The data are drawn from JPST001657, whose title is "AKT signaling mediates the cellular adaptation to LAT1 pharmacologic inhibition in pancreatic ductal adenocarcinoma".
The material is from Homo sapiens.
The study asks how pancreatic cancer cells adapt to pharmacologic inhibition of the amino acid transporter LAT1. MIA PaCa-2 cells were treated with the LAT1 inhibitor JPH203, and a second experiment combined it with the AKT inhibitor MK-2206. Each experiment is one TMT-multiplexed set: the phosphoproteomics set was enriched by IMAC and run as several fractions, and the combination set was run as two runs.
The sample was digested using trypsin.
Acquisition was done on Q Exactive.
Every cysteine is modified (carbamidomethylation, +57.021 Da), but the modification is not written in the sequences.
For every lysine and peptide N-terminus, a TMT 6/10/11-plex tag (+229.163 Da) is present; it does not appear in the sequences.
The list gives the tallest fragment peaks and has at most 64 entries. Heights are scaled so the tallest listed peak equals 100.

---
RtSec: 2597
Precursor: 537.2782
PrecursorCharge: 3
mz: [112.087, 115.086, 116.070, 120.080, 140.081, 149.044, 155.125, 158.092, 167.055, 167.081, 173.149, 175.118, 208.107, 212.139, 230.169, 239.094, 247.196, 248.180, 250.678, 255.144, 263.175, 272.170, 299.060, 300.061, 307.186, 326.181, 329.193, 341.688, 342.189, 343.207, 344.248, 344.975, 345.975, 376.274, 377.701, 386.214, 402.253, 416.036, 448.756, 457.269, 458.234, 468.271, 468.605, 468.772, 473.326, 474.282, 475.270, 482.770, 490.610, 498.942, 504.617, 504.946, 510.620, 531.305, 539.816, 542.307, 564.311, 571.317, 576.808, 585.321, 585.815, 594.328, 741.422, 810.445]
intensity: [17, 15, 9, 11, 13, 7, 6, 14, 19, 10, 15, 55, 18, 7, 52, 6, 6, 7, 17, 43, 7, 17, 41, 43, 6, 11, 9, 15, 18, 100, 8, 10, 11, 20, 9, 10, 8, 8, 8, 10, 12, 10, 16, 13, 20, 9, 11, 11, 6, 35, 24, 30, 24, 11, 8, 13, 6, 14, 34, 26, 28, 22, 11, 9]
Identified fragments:
175.12: y1
272.17: y2
343.21: y3
458.23: y4
571.32: y5
741.42: y7
158.09: y1-17
255.14: y2-17
326.18: y3-17
810.45: y8-98
263.18: b2-17^2
386.21: b4-98^2
585.32: b8-98^2
504.62: prec-98^3
112.09: imm R-17
230.17: intact tag
Interpretation: RRCS(+79.97)GLLDAPR
Confidence: almost certain
Mods: phosphorylation on S4; Theoretical neutral mass: 1608.8123 Da; Intensity explained: 38%; Protein's organism: Homo sapiens; Precursor neutral mass: 1608.813 Da